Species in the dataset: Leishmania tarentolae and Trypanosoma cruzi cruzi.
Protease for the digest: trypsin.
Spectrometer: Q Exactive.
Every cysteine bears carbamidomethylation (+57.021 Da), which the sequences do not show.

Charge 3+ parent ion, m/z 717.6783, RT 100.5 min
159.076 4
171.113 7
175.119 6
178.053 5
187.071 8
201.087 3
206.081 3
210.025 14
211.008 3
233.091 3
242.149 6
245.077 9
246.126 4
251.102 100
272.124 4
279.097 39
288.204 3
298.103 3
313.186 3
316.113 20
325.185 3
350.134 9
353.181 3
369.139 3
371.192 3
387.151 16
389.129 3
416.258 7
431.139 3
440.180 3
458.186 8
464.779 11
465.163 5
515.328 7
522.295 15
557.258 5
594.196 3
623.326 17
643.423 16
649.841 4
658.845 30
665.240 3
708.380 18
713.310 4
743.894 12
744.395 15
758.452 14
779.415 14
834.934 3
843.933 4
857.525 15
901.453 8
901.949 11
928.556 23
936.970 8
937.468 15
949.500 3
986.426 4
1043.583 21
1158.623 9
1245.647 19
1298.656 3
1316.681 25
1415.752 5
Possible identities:
1) DYADEAAVASDN[Deamidated]AVDKVQLR, probability 0.99
Chemical formula: C90H143N25O36
Theoretical neutral mass: 2150.0128 Da
Bond coverage: 18 of 19
Precursor neutral mass: 2150.013 Da
Order not shown by the fragments: D1-Y2
Fragment annotation:
mz,ion
175.12,y1
288.20,y2
416.26,y3
515.33,y4
643.42,y5
758.45,y6
857.53,y7
928.56,y8
464.78,y8++
1043.58,y9
522.30,y9++
1158.62,y10
1245.65,y11
623.33,y11++
1316.68,y12
658.85,y12++
1415.75,y13
708.38,y13++
743.89,y14++
779.42,y15++
843.93,y16++
901.45,y17++
936.97,y18++
279.10,b2
350.13,b3
465.16,b4
594.20,b5
665.24,b6
1298.66,y12-H2O
649.84,y12-H2O++
834.93,y16-H2O++
251.10,a2
159.08,int(AS)
171.11,int(AV)
187.07,int(AD)
201.09,int(EA)
242.15,int(QL)
245.08,int(DE)
272.12,int(EAA)
298.10,int(ADE-H2O)
313.19,int(AAVA)
316.11,int(ADE)
371.19,int(EAAV)
387.15,int(ADEA)
389.13,int(ASDN[Deamidated])
744.40,y14++ isotope
901.95,y17++ isotope
937.47,y18++ isotope